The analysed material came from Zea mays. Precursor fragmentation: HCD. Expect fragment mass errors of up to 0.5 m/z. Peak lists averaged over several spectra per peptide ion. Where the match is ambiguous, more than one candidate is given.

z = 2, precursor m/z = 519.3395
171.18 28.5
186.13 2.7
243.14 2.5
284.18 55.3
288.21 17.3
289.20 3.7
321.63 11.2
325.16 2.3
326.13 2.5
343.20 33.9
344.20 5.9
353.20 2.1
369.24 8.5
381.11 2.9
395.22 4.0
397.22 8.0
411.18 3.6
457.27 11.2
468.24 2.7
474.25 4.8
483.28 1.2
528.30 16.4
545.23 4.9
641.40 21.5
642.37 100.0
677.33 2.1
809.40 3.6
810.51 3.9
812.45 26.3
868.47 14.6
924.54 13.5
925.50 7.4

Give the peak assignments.
- b3, 284.18
- y6^2, 321.63
- y3-18, 325.16
- y3-17, 326.13
- y3, 343.20
- a4, 369.24
- b4, 397.22
- y4, 457.27
- y5, 528.30
- y6, 641.40
- b7-18, 677.33
- y9, 924.54
- y9 isotope, 925.50

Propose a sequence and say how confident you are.
ILGLIANPVK (0.95)

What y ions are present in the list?
y3, y4, y5, y6 and y9.

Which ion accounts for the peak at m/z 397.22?
The peak at m/z 397.22 is b4: the first 4 residues (ILGL), charge 1+.

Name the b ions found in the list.
b3 and b4.